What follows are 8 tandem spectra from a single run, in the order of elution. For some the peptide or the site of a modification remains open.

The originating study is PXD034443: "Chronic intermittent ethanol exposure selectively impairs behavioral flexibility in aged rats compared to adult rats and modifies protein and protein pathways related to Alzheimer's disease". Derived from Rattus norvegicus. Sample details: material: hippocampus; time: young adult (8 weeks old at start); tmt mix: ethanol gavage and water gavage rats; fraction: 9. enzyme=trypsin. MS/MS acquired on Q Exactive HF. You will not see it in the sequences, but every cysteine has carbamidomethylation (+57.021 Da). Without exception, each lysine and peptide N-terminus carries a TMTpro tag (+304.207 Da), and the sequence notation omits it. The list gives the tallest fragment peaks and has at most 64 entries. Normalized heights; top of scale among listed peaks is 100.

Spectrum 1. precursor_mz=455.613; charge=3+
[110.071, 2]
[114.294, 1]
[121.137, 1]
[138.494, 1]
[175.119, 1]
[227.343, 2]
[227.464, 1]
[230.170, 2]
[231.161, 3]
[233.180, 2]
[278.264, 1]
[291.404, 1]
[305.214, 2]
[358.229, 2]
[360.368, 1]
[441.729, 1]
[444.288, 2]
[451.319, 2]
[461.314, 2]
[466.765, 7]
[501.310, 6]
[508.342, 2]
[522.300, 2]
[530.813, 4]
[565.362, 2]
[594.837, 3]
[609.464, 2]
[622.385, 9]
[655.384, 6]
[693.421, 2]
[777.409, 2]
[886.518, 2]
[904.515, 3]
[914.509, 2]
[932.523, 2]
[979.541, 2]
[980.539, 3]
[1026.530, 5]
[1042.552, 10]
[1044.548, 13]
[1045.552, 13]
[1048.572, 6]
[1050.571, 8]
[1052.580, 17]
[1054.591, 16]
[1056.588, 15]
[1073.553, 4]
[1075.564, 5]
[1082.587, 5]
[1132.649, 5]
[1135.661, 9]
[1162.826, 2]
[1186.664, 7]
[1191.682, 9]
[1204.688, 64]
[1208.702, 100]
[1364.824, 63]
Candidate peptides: {"RGPGAGGGK": "90%"}
Stretches of unproven order: G2-G4
Assigned peaks:
| m/z | ion |
|---|---|
| 451.319 | y1 |
| 508.342 | y2 |
| 565.362 | y3 |
| 622.385 | y4 |
| 693.421 | y5 |
| 904.515 | y8 |
| 461.314 | b1 |
| 231.161 | b1++ |
| 914.509 | b8 |
| 501.310 | b2-NH3 |
| 655.384 | b4-NH3 |
| 886.518 | a8 |
| 1364.824 | precursor |
| 305.214 | intact tag |

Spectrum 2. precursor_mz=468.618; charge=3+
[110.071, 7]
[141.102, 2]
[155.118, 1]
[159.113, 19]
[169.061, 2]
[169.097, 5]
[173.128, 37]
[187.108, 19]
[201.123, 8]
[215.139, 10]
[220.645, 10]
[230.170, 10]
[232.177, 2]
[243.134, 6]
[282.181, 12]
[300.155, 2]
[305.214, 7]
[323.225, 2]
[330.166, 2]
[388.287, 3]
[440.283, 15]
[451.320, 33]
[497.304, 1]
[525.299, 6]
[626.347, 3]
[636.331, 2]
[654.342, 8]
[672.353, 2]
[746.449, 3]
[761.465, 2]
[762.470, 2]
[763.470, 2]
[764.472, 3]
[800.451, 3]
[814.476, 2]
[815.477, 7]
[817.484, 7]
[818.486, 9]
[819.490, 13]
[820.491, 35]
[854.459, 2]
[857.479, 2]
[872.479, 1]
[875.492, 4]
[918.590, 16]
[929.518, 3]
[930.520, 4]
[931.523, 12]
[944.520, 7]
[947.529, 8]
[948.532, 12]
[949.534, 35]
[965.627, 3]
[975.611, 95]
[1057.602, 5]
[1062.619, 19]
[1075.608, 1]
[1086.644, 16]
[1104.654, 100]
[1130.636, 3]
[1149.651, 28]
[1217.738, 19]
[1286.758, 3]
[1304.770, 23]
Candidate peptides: {"GYTDIVK": "40%", "other": "60%"}
Assigned peaks:
| m/z | ion |
|---|---|
| 451.320 | y1 |
| 525.299 | b2 |
| 626.347 | b3 |
| 854.459 | b5 |
| 497.304 | a2 |
| 305.214 | intact tag |

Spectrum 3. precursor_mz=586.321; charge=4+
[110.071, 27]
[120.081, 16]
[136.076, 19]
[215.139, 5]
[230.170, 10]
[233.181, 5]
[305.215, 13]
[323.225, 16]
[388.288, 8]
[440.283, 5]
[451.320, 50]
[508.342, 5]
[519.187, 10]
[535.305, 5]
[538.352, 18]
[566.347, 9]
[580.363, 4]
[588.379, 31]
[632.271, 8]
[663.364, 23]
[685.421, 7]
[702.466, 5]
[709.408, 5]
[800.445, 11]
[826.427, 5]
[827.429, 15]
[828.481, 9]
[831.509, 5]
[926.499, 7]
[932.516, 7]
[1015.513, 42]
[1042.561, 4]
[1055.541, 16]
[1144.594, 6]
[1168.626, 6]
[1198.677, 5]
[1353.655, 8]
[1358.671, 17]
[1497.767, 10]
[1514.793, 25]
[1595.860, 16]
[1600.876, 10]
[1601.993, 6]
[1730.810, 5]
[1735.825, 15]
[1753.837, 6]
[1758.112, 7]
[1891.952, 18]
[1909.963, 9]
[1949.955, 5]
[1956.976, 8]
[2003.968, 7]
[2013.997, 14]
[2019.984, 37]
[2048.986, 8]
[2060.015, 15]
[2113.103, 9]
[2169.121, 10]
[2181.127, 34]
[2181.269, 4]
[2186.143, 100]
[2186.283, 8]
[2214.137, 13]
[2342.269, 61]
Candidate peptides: unassigned

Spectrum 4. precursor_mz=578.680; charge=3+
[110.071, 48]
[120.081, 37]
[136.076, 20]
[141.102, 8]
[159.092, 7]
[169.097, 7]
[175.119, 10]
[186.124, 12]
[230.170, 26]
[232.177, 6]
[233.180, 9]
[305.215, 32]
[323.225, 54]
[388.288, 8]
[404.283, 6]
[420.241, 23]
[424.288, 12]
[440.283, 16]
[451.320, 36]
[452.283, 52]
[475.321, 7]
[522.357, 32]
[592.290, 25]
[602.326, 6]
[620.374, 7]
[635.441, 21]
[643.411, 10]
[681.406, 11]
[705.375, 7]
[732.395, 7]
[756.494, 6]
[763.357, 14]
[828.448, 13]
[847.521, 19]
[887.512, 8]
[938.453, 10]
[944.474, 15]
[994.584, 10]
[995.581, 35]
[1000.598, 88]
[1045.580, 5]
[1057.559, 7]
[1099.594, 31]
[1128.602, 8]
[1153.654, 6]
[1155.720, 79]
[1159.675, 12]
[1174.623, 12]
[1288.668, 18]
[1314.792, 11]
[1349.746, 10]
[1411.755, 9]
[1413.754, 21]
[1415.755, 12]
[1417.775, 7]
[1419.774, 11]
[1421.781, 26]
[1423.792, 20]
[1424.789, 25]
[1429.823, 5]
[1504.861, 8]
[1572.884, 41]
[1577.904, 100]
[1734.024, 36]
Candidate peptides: not identified

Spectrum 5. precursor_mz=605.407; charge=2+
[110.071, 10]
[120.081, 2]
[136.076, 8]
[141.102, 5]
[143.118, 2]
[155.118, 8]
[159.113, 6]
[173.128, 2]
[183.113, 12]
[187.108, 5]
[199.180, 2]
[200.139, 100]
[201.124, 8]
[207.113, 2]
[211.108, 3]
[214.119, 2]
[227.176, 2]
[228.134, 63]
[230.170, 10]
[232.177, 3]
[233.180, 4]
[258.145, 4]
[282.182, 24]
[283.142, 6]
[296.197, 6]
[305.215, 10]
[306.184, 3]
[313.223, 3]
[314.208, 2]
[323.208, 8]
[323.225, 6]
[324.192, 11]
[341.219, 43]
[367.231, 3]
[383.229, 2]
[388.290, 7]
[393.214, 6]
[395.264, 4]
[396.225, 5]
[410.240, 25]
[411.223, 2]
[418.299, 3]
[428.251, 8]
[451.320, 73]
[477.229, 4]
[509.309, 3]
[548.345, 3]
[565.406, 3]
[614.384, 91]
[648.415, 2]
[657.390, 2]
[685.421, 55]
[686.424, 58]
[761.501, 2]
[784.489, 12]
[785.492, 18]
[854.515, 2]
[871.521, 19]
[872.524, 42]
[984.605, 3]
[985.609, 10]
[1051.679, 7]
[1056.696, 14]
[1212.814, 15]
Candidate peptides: unassigned

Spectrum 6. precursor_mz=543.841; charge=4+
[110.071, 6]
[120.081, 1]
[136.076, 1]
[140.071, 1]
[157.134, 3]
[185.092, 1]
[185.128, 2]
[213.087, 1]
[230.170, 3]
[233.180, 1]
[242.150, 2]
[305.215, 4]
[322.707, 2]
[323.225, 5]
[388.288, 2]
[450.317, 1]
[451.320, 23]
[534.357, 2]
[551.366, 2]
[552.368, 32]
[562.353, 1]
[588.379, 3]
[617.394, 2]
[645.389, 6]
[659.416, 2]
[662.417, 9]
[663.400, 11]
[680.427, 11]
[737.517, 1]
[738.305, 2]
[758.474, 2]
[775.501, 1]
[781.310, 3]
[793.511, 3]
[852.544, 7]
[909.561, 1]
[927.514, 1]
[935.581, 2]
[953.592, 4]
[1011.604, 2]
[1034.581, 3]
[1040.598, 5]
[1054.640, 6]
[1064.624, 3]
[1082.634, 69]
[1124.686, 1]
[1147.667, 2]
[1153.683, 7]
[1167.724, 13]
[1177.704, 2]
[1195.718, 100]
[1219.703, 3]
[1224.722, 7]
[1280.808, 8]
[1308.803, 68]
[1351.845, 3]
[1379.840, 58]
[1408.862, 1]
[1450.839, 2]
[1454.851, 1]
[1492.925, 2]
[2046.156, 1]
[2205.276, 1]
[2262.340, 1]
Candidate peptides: {"KDTELLALQTK": "95%"}
Stretches of unproven order: none
Assigned peaks:
| m/z | ion |
|---|---|
| 451.320 | y1 |
| 552.368 | y2 |
| 680.427 | y3 |
| 793.511 | y4 |
| 737.517 | b1 |
| 852.544 | b2 |
| 953.592 | b3 |
| 1082.634 | b4 |
| 1195.718 | b5 |
| 1308.803 | b6 |
| 1379.840 | b7 |
| 1492.925 | b8 |
| 534.357 | y2-H2O |
| 662.417 | y3-H2O |
| 663.400 | y3-NH3 |
| 775.501 | y4-H2O |
| 935.581 | b3-H2O |
| 1064.624 | b4-H2O |
| 1177.704 | b5-H2O |
| 1054.640 | a4 |
| 1167.724 | a5 |
| 1280.808 | a6 |
| 1351.845 | a7 |
| 157.134 | int. LA-CO |
| 185.128 | int. LA |
| 242.150 | int. LQ |
| 305.215 | intact tag |

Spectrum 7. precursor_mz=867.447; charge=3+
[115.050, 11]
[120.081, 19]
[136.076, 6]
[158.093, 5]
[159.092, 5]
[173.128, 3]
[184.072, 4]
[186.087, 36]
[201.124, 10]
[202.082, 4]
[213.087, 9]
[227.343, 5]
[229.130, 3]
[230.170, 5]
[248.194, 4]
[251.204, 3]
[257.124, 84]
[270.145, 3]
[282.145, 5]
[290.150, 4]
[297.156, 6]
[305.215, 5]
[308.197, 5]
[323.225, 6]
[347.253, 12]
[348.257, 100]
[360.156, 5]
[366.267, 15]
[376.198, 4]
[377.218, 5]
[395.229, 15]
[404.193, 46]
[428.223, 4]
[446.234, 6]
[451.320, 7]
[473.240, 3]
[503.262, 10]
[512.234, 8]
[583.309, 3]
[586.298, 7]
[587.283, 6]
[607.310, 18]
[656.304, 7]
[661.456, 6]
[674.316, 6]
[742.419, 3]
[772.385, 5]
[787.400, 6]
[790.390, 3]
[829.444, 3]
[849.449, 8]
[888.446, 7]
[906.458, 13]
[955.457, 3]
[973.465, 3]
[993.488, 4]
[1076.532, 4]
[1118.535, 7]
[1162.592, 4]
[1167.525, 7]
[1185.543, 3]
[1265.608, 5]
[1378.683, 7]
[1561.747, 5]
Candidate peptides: none found

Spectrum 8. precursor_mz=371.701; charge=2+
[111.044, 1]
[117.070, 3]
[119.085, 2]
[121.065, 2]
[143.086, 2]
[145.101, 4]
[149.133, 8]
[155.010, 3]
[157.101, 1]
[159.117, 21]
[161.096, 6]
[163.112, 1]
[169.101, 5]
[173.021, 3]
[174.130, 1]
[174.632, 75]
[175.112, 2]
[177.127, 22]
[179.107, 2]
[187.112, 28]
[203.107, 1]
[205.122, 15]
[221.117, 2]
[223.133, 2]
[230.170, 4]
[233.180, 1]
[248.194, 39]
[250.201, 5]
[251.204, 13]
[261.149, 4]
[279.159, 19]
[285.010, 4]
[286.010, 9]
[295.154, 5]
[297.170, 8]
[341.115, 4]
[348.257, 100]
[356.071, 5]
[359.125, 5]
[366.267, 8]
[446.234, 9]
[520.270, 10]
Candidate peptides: no reliable match